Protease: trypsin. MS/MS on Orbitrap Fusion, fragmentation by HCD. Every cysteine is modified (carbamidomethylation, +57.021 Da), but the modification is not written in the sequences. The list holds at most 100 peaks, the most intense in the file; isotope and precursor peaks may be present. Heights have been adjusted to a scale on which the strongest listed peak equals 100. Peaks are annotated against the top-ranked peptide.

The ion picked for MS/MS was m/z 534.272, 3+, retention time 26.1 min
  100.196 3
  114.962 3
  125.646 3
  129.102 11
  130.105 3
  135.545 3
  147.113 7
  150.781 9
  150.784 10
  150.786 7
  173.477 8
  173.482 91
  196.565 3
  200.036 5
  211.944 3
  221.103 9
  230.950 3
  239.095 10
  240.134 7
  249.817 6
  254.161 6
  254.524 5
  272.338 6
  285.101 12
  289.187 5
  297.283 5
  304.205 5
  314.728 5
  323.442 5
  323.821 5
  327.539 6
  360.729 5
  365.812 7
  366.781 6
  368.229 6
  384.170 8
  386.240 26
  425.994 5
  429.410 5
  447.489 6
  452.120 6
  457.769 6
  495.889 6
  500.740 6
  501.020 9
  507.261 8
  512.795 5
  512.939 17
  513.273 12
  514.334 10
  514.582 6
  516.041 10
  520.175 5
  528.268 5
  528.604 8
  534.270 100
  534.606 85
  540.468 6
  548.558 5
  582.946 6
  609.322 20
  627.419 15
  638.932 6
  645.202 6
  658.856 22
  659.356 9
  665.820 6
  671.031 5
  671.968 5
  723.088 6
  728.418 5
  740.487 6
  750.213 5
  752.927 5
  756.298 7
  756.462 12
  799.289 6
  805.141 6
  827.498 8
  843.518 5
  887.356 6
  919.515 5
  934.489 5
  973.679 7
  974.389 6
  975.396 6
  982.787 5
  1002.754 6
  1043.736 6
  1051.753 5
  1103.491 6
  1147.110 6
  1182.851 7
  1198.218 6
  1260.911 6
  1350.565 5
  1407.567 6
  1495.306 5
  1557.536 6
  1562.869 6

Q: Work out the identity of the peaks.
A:
147.113 y1 +K
289.187 y3 +AA
386.240 y4 +P
514.334 y5 +K
627.419 y6 +L
756.462 y7 +E
827.498 y8 +A
457.769 y9(2+) +S
609.322 y12(2+) +SES
658.856 y13(2+) +V
285.101 b2 +M(+15.99)H
384.170 b3 +V
974.389 b9
129.102 y1-H2O
368.229 y4-H2O
221.103 b2-CH4SO
756.298 b7-H2O
512.939 p-CH4SO(3+)
528.268 p-H2O(3+)
534.270 p(3+)
240.134 int(PAA)
130.105 y1-H2O iso1
513.273 p-CH4SO(3+) iso1
528.604 p-H2O(3+) iso1
534.606 p(3+) iso1
659.356 y13(2+) iso1
975.396 b9 iso1

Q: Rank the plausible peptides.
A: M(+15.99)HVSESSAELKPAAK
Probability correct: 99%